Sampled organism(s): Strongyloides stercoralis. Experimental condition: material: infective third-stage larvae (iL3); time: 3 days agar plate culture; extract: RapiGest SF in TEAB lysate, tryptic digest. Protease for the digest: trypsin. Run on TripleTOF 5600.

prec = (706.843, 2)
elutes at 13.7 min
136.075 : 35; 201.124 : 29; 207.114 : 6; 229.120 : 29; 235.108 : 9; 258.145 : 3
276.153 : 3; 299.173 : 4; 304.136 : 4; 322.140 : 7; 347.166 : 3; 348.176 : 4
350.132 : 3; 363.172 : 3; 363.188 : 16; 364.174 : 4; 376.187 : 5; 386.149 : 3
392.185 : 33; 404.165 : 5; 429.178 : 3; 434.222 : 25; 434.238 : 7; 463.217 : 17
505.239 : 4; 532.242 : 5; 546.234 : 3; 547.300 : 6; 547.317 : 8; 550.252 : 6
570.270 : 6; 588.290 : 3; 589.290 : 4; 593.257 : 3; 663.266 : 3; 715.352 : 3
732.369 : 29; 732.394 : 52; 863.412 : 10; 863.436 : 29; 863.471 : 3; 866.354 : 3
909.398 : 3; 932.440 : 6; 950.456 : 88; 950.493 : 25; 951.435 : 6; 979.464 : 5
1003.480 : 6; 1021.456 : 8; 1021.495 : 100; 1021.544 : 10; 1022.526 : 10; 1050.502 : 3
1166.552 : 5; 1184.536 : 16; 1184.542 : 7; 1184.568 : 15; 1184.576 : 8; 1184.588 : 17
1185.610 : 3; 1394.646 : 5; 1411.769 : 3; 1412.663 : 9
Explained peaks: 136.075 is immonium Y, 201.124 is a2, 207.114 is int(YA-CO), 229.120 is b2, 235.108 is int(YA), 258.145 is y2-H2O, 276.153 is y2, 299.173 is int(GQI), 322.140 is int(YAS), 363.188 is y3, 392.185 is b3, 404.165 is int(SMGQ), 434.222 is y4, 463.217 is b4, 532.242 is b5-H2O, 547.317 is y5, 550.252 is b5, 732.394 is y7, 863.436 is y8, 932.440 is y9-H2O, 950.456 is y9, 979.464 is b9, 1003.480 is y10-H2O, 1021.495 is y10, 1050.502 is b10, 1166.552 is y11-H2O, 1184.568 is y11
Proposed peptide: DLYASMGQIASEK
Probability: 99%
Not ruled out: none
Formula: C60H97N15O22S
Calculated mass: 1411.6653 Da
Bond coverage: 9 of 12
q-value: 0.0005
Precursor neutral mass: 1411.671 Da